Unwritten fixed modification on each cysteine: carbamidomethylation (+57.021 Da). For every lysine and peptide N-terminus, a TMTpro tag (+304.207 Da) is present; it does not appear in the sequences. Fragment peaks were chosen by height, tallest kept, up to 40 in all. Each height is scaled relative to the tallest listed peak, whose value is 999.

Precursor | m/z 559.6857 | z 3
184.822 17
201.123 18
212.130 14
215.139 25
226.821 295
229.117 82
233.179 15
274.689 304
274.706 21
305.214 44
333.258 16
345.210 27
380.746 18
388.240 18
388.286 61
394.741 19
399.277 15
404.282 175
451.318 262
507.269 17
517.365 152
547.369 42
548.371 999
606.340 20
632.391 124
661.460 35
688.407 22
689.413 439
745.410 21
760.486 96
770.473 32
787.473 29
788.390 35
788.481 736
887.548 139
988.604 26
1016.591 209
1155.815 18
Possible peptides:
1) VELQIELPK 95%
PTMs: only the fixed ones; Molecular formula: C65[13C]14H135N13[15N]4O21; Mass error: -1.0 ppm; Explained intensity: 47%; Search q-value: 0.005; From protein: LysM domain-containing protein (B9G79_06905, A0A1Z3N772); Residues: 269-277; Species: Bdellovibrio bacteriovorus; Order not shown by the fragments: E2-I5
Fragment ions: y2^2+ (274.69) | intact tag (305.21) | b1 (404.28) | y1 (451.32) | y2 (548.37) | y3 (661.46) | b5 (887.55) | b6 (1016.59)

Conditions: The analysed material came from Bdellovibrio bacteriovorus HD100. The digesting enzyme was trypsin. What were the spectra measured on? Orbitrap Fusion Lumos.